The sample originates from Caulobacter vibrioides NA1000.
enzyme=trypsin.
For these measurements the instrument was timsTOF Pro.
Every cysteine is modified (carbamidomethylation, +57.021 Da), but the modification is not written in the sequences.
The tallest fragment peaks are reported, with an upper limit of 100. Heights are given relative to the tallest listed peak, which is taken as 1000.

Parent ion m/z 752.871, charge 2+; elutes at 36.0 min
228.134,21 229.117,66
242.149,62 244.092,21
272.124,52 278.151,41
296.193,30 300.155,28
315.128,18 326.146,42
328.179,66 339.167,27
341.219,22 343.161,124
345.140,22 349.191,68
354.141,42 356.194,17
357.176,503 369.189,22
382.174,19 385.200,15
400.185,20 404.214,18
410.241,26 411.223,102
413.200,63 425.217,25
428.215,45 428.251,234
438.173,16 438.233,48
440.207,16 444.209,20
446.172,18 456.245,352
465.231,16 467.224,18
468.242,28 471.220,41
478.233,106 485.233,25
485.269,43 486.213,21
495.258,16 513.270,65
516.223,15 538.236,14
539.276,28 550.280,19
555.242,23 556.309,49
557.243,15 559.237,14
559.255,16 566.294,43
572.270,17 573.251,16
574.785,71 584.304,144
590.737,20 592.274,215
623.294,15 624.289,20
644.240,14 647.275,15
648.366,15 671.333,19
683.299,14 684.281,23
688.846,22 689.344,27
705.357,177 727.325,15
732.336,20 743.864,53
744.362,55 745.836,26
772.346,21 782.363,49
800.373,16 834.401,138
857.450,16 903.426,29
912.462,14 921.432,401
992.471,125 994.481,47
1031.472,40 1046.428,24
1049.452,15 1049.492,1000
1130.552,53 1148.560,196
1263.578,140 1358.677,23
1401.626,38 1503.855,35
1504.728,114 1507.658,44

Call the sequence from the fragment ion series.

Neutral precursor mass: 1503.727 Da, from m/z 752.871 at charge 2+.

y series, reading in from the C-terminus, initial value water plus a proton (19.018):
y2 278.151: +259.133 = perhaps K + M (order unknown)
y3 349.191: +71.040 = A
y4 478.233: +129.042 = E
y5 592.274: +114.041 = N
y6 705.357: +113.083 = L/I
y7 834.401: +129.044 = E
y8 921.432: +87.031 = S
y9 992.471: +71.039 = A
y10 1049.492: +57.021 = G
y11 1148.560: +99.068 = V
y12 1263.578: +115.018 = D
From the last y ion up to MH+: 241.16 = perhaps L/I + Q (order unknown)

Take a proton (1.007) as the start and read the b series from the N-terminus:
b 242.149: +241.142 = perhaps L/I + Q (order unknown)
b 357.176: +115.027 = D
b 456.245: +99.069 = V
b 513.270: +57.025 = G
b 584.304: +71.034 = A
b 671.333: +87.029 = S
b 800.373: +129.040 = E

The steps fix {241.142}DVGASELNEA{259.133}, where a mass stands for residues that they leave open. L stands for leucine or isoleucine, which have the same mass.

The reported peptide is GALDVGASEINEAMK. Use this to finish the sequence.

- GAL: calculated 241.143, observed 241.142
- MK: calculated 259.135, observed 259.133
Whole peptide: calculated 1503.724 Da, measured 1503.727.

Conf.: 0.99
Peak labels:
278.15,y2
349.19,y3
478.23,y4
592.27,y5
705.36,y6
834.40,y7
921.43,y8
992.47,y9
1049.49,y10
1148.56,y11
574.79,y11²⁺
1263.58,y12
688.85,y13²⁺
242.15,b3
357.18,b4
456.25,b5
513.27,b6
584.30,b7
671.33,b8
800.37,b9
903.43,y8-H2O
1031.47,y10-H2O
1130.55,y11-H2O
623.29,y12-H2O²⁺
1358.68,y13-H2O
339.17,b4-H2O
438.23,b5-H2O
495.26,b6-H2O
566.29,b7-H2O
782.36,b9-H2O
428.25,a5
485.27,a6
556.31,a7
743.86,parent-H2O²⁺
744.36,parent-NH3²⁺
1504.73,parent
228.13,int IN
229.12,int LD
244.09,int NE
272.12,int DVG
300.16,int ALD
315.13,int NEA
343.16,int DVGA
345.14,int GASE
428.22,int INEA
444.21,int SEIN
446.17,int NEAM
689.34,y13²⁺ isotope